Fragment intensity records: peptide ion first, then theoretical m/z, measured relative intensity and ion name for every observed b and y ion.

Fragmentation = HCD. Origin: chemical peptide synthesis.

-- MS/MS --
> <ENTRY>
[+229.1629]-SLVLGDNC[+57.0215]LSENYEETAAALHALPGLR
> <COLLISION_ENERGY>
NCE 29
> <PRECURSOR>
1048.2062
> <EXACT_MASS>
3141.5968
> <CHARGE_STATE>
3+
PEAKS
175.119 <0.170> <y1+>
317.202 <0.080> <b1+>
345.224 <0.030> <y3+>
382.232 <0.230> <y7++>
430.286 <0.190> <b2+>
438.774 <0.060> <y8++>
442.277 <1.000> <y4+>
474.293 <0.080> <y9++>
509.811 <0.100> <y10++>
529.355 <0.550> <b3+>
555.361 <0.390> <y5+>
595.854 <0.090> <y12++>
626.398 <0.500> <y6+>
642.439 <0.520> <b4+>
660.375 <0.070> <y13++>
699.460 <0.120> <b5+>
724.896 <0.080> <y14++>
763.457 <0.700> <y7+>
806.428 <0.080> <y15++>
814.487 <0.360> <b6+>
863.450 <0.070> <y16++>
876.541 <0.370> <y8+>
927.971 <0.050> <y17++>
928.530 <0.230> <b7+>
947.578 <0.450> <y9+>
1018.616 <0.500> <y10+>
1088.561 <0.400> <b8+>
1089.653 <0.390> <y11+>
1190.700 <0.410> <y12+>
1201.645 <0.530> <b9+>
1251.090 <0.040> <y23++>
1259.110 <0.140> <b21++>
1288.677 <0.230> <b10+>
1294.629 <0.200> <b22++>
1307.632 <0.030> <y24++>
1319.743 <0.330> <y13+>
1351.171 <0.210> <b23++>
1399.697 <0.060> <b24++>
1413.708 <0.030> <y26++>
1417.719 <0.270> <b11+>
1448.786 <0.420> <y14+>
1484.750 <0.040> <b26++>
1531.762 <0.190> <b12+>
1611.849 <0.150> <y15+>
1694.826 <0.090> <b13+>
1725.892 <0.100> <y16+>
1823.868 <0.050> <b14+>
1854.934 <0.040> <y17+>
1941.966 <0.070> <y18+>

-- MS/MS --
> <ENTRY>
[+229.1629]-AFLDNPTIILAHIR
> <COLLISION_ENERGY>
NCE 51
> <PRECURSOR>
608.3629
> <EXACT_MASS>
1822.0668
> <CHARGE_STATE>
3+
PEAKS
175.119 <0.400> <y1+>
213.135 <0.030> <y3++>
288.203 <0.120> <y2+>
301.207 <0.690> <b1+>
425.262 <0.120> <y3+>
448.276 <0.800> <b2+>
496.299 <0.210> <y4+>
561.360 <0.280> <b3+>
609.383 <0.210> <y5+>
676.387 <1.000> <b4+>
722.467 <0.170> <y6+>
790.430 <0.340> <b5+>
835.551 <0.090> <y7+>
887.482 <0.020> <b6+>
936.599 <0.030> <y8+>
988.530 <0.010> <b7+>

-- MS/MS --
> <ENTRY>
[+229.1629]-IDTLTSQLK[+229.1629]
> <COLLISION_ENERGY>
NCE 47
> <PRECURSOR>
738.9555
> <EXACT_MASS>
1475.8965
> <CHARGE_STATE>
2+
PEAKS
343.254 <0.290> <b1+>
376.276 <0.460> <y1+>
458.281 <1.000> <b2+>
489.360 <0.220> <y2+>
559.329 <0.470> <b3+>
617.418 <0.060> <y3+>
672.413 <0.220> <b4+>
704.450 <0.120> <y4+>
773.461 <0.100> <b5+>
805.498 <0.090> <y5+>
860.493 <0.060> <b6+>
918.582 <0.030> <y6+>
988.551 <0.060> <b7+>
1019.630 <0.030> <y7+>
1101.635 <0.010> <b8+>
1134.657 <0.020> <y8+>

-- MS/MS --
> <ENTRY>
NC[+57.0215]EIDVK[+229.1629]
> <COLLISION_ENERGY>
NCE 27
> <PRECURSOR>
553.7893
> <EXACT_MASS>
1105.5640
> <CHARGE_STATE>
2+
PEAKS
275.081 <0.650> <b2+>
376.276 <0.620> <y1+>
404.123 <0.570> <b3+>
475.344 <0.380> <y2+>
496.768 <0.090> <y6++>
517.208 <0.130> <b4+>
590.371 <1.000> <y3+>
632.234 <0.080> <b5+>
703.455 <0.560> <y4+>
731.303 <0.030> <b6+>
832.498 <0.430> <y5+>

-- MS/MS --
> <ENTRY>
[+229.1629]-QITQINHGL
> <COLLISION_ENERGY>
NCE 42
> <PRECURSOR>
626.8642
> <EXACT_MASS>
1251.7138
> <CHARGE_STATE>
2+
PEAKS
132.102 <0.020> <y1+>
189.123 <0.030> <y2+>
326.182 <0.460> <y3+>
358.229 <1.000> <b1+>
440.225 <0.060> <y4+>
471.313 <0.590> <b2+>
532.806 <0.030> <b7++>
553.309 <0.030> <y5+>
561.317 <0.010> <b8++>
572.361 <0.520> <b3+>
700.419 <0.880> <b4+>
813.503 <0.250> <b5+>
927.546 <0.230> <b6+>

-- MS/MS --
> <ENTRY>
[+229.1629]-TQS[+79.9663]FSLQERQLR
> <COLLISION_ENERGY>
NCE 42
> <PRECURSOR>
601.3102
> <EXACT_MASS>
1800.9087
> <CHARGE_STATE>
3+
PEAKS
175.119 <1.000> <y1+>
286.685 <0.320> <y4++>
288.203 <0.170> <y2+>
331.218 <0.270> <b1+>
351.206 <0.040> <y5++>
415.236 <0.110> <y6++>
416.262 <0.250> <y3+>
459.276 <0.320> <b2+>
471.778 <0.070> <y7++>
515.294 <0.090> <y8++>
572.363 <0.060> <y4+>
588.828 <0.120> <y9++>
829.464 <0.030> <y6+>
942.548 <0.010> <y7+>
1029.580 <0.020> <y8+>

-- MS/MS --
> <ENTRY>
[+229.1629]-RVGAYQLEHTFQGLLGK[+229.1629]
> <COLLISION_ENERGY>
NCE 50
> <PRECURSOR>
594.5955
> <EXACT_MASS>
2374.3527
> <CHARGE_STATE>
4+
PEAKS
193.639 <0.030> <b1++>
271.684 <0.010> <b3++>
307.203 <0.040> <b4++>
376.276 <0.190> <y1+>
386.271 <0.060> <b1+>
388.734 <0.140> <b5++>
428.573 <0.100> <b9+++>
433.297 <0.700> <y2+>
452.764 <1.000> <b6++>
462.256 <0.040> <b10+++>
509.306 <0.370> <b7++>
542.361 <0.020> <b3+>
546.381 <0.330> <y3+>
573.827 <0.740> <b8++>
613.398 <0.040> <b4+>
642.357 <0.060> <b9++>
659.465 <0.040> <y4+>
716.487 <0.100> <y5+>
776.462 <0.130> <b5+>
844.545 <0.010> <y6+>
904.520 <0.240> <b6+>
991.614 <0.030> <y7+>
1017.604 <0.060> <b7+>
1146.647 <0.150> <b8+>